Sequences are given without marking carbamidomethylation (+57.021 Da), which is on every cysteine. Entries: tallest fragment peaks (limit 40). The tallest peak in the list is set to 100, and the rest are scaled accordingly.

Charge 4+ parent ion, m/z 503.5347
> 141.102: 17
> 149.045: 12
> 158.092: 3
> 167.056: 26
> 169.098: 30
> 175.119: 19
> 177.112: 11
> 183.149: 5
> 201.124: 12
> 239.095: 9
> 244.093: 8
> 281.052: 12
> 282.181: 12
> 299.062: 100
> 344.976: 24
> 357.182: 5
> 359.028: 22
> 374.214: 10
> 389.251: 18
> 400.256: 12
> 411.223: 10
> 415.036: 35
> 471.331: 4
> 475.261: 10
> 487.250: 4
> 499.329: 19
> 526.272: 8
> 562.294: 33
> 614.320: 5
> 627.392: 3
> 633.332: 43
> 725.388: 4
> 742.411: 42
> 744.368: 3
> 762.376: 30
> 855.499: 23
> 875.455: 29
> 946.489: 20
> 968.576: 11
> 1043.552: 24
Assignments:
ion	m/z
y1	175.119
y3	374.214
y4	475.261
y5	562.294
y6	633.332
y7	762.376
y8	875.455
y9	946.489
y10	1043.552
b4	400.256
b5	499.329
b6	627.392
b7	742.411
b8	855.499
b9	968.576
y1-17	158.092
y3-17	357.182
y7-18	744.368
b7-17	725.388
a5	471.331
internal-PA-28	141.102
internal-PA	169.098
internal-IS	201.124
internal-QD	244.093
internal-IPA	282.181
internal-PALE	411.223
Plausible peptides: {"KISAVQDIIPALEASTQAR": "99%"}
Formula: C87H151N25O29
Theoretical neutral mass: 2010.1110 Da
Precursor error: -0.6 ppm
Intensity explained: 60%
Bond coverage: 14 of 18
Measured neutral mass: 2010.110 Da
Residues whose order the peaks leave open: K1-A4, Q17-A18

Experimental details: Source organism: Verticillium dahliae JR2. Experimental condition: strain: JR2; material: mycelium; medium: potato dextrose medium; time: 72 h growth; extract: GFP-Trap affinity pull-down. Protein cleavage by trypsin. Spectra from Q Exactive HF. Fragment m/z values are singly charged equivalents where a charge could be assigned, and as recorded otherwise.